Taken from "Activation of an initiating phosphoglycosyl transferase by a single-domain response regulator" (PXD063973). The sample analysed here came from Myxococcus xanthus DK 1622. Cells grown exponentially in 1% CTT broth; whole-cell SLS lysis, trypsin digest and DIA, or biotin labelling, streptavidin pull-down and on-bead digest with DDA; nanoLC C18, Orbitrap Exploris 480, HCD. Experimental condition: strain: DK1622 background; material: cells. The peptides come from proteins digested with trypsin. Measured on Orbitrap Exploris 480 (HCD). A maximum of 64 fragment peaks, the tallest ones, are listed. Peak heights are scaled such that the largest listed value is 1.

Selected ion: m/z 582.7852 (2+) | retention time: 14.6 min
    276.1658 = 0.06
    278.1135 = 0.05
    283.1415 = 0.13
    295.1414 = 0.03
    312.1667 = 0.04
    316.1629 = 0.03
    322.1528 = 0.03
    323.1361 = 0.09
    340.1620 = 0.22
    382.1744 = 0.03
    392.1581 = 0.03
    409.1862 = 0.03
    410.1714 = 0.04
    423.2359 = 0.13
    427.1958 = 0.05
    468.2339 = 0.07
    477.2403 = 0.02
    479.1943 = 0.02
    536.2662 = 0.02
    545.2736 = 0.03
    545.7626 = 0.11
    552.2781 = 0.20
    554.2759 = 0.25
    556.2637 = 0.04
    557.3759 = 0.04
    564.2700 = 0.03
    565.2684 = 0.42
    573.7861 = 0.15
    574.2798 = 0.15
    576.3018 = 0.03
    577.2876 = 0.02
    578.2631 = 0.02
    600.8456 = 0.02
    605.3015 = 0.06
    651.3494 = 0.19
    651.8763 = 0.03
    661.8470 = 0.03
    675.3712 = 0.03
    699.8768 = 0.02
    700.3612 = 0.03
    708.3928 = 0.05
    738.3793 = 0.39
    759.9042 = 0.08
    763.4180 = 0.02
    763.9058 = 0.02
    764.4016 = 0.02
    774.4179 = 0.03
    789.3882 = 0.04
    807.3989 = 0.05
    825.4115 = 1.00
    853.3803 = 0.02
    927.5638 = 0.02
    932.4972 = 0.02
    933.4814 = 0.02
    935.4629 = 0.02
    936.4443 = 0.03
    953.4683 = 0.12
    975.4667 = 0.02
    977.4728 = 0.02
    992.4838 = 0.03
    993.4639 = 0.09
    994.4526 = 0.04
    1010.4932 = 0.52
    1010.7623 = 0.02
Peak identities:
  825.4115 y7
  1010.4932 y9
  738.3793 y6
  554.2759 y10(2+)
  340.1620 b4
  552.2781 y4
  651.3494 y5
  573.7861 prec-H2O(2+)
  423.2359 y3
  283.1415 internal PGQ
  953.4683 y8
  545.7626 y10-NH3(2+)
  993.4639 y9-NH3
  323.1361 b4-NH3
  468.2339 y8-H2O(2+)
  276.1658 y2
  807.3989 y7-H2O
  427.1958 b5
  312.1667 a4
  410.1714 b5-NH3
  545.2736 y10-H2O(2+)
  992.4838 y9-H2O
  936.4443 y8-NH3
  322.1528 b4-H2O
  409.1862 b5-H2O
  477.2403 y8(2+)
  935.4629 y8-H2O
First choice: GPGQSSVEFTR
Match probability: 0.99
Formula: C49H77N15O18
Calculated mass: 1163.5571 Da
Mass error: -1.1 ppm
Share of listed intensity explained: 72%
Protein match: Lipoprotein (MXAN_0662, Q1DEJ3)
Taxon: Myxococcus xanthus
Measured neutral mass: 1163.556 Da
Residues whose order the peaks leave open: T10-R11